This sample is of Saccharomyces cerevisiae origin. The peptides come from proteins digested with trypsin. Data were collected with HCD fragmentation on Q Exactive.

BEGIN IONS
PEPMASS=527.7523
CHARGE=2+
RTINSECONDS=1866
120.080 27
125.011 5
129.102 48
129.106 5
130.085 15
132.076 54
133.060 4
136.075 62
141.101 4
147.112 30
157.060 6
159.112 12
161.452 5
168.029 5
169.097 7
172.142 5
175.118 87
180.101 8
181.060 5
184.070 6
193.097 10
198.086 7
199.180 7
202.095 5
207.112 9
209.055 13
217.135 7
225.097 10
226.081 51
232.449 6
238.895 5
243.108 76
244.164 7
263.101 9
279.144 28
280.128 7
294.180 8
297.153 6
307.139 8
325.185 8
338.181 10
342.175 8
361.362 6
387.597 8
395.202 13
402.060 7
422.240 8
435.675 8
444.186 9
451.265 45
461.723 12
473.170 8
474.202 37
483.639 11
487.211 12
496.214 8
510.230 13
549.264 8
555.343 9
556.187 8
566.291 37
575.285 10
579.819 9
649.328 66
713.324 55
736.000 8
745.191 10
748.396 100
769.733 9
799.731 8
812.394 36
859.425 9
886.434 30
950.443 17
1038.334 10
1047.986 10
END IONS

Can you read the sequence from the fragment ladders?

Since the precursor at m/z 527.7523 has charge 2+, its neutral mass is 1053.490 Da.

y series, C-terminal end first, starting from the mass of water plus a proton (19.018):
y1 175.118: +156.100 = R
y2 338.181: +163.063 = Y
y3 451.265: +113.084 = L/I
y4 566.291: +115.026 = D
y5 713.324: +147.033 = M(+15.99)
y6 812.394: +99.070 = V
From the end of the y ladder to the whole peptide (MH+): 242.10 = a gap (could be N + Q, in either order)

b ions read from the N-terminal end; the starting point is a proton (1.007):
b2 243.108: +242.101 = a gap (could be N + Q, in either order)
b3 342.175: +99.067 = V

Putting the steps together: [242.101]VM(+15.99)DLYR. This is not a full sequence. Each L may be isoleucine.

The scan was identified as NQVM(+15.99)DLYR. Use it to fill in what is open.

- NQ: calculated 242.102, observed 242.101
The peptide's calculated mass is 1053.491 Da.

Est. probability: 0.99
Peak annotations:
748.396: y6-CH4SO
175.118: y1
243.108: b2
649.328: y5-CH4SO
136.075: imm(Y)
713.324: y5
226.081: b2-NH3
451.265: y3
566.291: y4
812.394: y6
461.723: y7-H2O++
338.181: y2
225.097: b2-H2O
549.264: y4-NH3
342.175: b3